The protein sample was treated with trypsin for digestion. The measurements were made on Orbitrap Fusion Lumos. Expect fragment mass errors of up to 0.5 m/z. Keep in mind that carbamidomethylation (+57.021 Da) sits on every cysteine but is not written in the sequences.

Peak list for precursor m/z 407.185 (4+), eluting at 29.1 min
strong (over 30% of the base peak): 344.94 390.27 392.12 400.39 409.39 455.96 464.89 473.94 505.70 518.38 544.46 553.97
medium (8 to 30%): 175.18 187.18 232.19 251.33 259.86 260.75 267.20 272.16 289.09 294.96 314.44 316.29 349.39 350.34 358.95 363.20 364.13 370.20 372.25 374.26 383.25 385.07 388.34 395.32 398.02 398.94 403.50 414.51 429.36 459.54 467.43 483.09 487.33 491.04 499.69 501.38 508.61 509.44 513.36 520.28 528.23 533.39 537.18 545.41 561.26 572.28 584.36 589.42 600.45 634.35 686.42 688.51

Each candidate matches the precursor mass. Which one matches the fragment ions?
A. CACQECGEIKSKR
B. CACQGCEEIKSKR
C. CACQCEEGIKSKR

Final answer: C, CACQCEEGIKSKR.

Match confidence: 0.99
Interpreted peaks: 409.39 is y7^2, 344.94 is y6^2, 473.94 is y8^2, 518.38 is y4, 390.27 is y3, 392.12 is b3, 553.97 is y9^2, 520.28 is b4, 175.18 is y1, 688.51 is y6, 232.19 is b2, 501.38 is y4-17, 364.13 is a3, 372.25 is y3-18